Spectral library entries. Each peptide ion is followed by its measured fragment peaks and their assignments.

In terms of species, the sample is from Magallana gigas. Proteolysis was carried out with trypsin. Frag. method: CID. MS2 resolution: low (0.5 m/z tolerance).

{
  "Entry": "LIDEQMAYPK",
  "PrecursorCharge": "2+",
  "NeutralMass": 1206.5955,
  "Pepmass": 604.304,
  "productMz": [199.27,226.22,227.15,244.17,272.17,294.24,342.31,373.18,407.40,466.03,471.20,475.35,478.42,496.22,497.13,503.56,517.32,536.58,539.58,541.69,547.73,548.86,550.30,554.47,557.59,559.45,560.43,561.86,566.58,571.51,574.50,575.44,576.58,577.41,578.51,579.44,581.38,582.30,583.39,585.45,586.45,587.71,589.39,590.03,590.82,591.94,593.18,594.78,595.63,596.68,616.65,634.96,644.34,653.90,657.33,658.63,667.95,670.51,671.50,672.68,673.88,674.90,679.33,683.96,684.59,686.71,688.43,691.48,697.21,714.96,718.26,723.55,724.43,726.03,728.41,729.38,730.35,731.50,737.36,738.86,744.35,747.35,756.42,782.75,783.52,784.41,788.34,791.79,792.82,801.31,803.84,804.79,851.38,857.51,866.53,892.63,946.40,947.45,964.35,981.41],
  "abundance": [78,42,82,225,39,39,35,35,445,164,46,41,62,70,39,39,49,43,44,39,63,103,36,60,39,61,43,69,58,50,57,253,41,46,42,68,75,101,69,198,301,102,39,53,117,193,97,598,200,36,46,35,71,37,71,59,46,37,58,42,68,52,52,53,40,52,62,36,68,108,46,47,39,36,36,36,51,81,136,44,76,142,37,41,40,66,37,52,46,322,45,40,62,63,98,36,55,56,532,1000],
  "ann": ["","","b2","y2","","","","","y3","","b4","","","","","","","","","","","","","","","","","","","","","","","","","","b5-H2O","b5-NH3","","","","","","","","","","","","","","","","","","","","","","","","","","","","","","","","","","","","","","","b6","","y6","","","","","","","b7-NH3","","","","b7","","","","","y7","","b8-H2O","b8-NH3","b8","y8"]
}
Confidence: high

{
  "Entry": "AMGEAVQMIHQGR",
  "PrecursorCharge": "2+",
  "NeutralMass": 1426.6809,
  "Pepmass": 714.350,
  "productMz": [232.16,258.17,326.22,342.24,343.21,360.24,361.36,371.09,389.19,405.36,426.81,442.32,460.31,462.33,466.31,480.38,483.11,484.61,497.36,498.46,502.45,514.25,520.51,531.22,541.31,559.16,560.17,585.05,598.51,605.05,610.44,611.53,613.40,614.06,629.06,641.35,659.37,668.51,669.30,670.33,671.43,678.80,679.44,681.67,684.54,685.37,686.70,687.35,688.45,690.54,691.32,692.26,695.62,696.73,697.46,702.18,704.23,705.24,706.14,729.37,730.51,741.45,742.43,774.51,787.38,800.39,801.40,803.28,818.27,819.46,832.28,851.47,852.46,853.58,858.06,859.45,869.49,870.54,891.22,903.26,913.46,914.36,931.32,932.38,952.60,968.57,969.60,1022.57,1039.61,1040.60,1050.54,1051.66,1068.52,1069.54,1196.51,1197.52,1225.70,1226.73,1253.52,1254.56],
  "abundance": [69,43,35,32,34,289,34,42,39,25,30,28,48,31,37,27,35,43,1000,184,54,40,165,39,52,127,26,84,25,47,342,83,341,164,78,35,33,27,46,34,41,55,44,31,46,34,26,73,38,138,25,44,84,262,108,39,32,260,516,26,29,407,116,34,30,65,27,31,115,25,26,46,121,30,65,32,714,266,57,29,58,28,181,51,29,261,131,30,147,88,39,30,301,116,188,125,85,36,33,37],
  "ann": ["","","","y3-H2O","y3-NH3","y3","y3 iso1","","b4","","","","b5","","","","","","y4","y4 iso1","","","y9^2","","b6-H2O","b6","b6 iso1","y10^2","","","y5","y5 iso1","y11^2","","","","a7","","b7-H2O","","","","","","","","","b7","b7 iso1","","","","","","","","","precursor-H2O^2","","","","y6","y6 iso1","","","b8-H2O","","","b8","b8 iso1","","y7-H2O","y7-NH3","y7-NH3 iso1","","","y7","y7 iso1","","","b9-H2O","","","","","y8","y8 iso1","y9-NH3","y9","y9 iso1","b10-H2O","","b10","b10 iso1","b11","b11 iso1","y11","y11 iso1","",""]
}
Confidence: high

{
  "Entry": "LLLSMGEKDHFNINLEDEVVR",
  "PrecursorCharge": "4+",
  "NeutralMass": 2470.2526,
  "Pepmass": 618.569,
  "productMz": [227.18,274.23,309.23,373.39,374.46,380.73,447.19,454.44,465.14,465.88,467.06,482.43,502.49,503.42,507.49,518.11,519.07,525.20,526.13,531.79,532.56,533.51,534.79,537.33,538.49,542.88,544.15,546.87,550.04,550.95,551.94,552.81,555.47,557.66,558.40,559.46,561.33,562.48,563.90,566.01,569.84,573.49,574.46,575.70,576.93,578.24,582.25,583.28,589.23,590.35,591.31,596.27,597.16,599.34,600.38,601.31,602.40,603.72,604.59,605.59,606.58,607.44,609.51,610.37,633.47,634.41,652.01,657.65,664.78,673.13,684.67,688.77,694.66,698.56,700.81,710.39,723.58,728.44,733.16,743.49,746.47,747.77,749.07,749.89,752.58,753.41,757.14,758.01,789.43,798.44,806.82,807.52,814.24,814.94,840.41,854.61,860.53,863.54,928.07,1050.32],
  "abundance": [70,66,71,187,71,93,59,60,229,361,64,70,269,111,72,314,186,156,153,265,1000,258,90,62,116,100,62,124,91,200,80,68,87,66,64,83,134,137,71,73,61,176,112,262,119,190,122,224,107,348,337,142,86,91,521,421,102,246,515,238,109,94,485,236,75,80,93,70,78,65,65,65,69,65,173,76,78,60,111,102,131,61,108,152,93,59,70,111,68,103,635,262,470,143,66,86,61,493,279,101],
  "ann": ["b2","y2","y5^2","y3","","","","","","","","","y4","y4 iso1","","","","","","","","","","","","","","","","","","","","","b5","","","","","","","","","","","","","","","","","","","y5-H2O","","","","","","","","","","","","","","","","","","","","","","","","y6-H2O","","","y6","","","b13^2","","","","","","","b14^2","","","","","b15-H2O^2 or b8-H2O","","b15^2","b16^2","b18^2"]
}
Confidence: high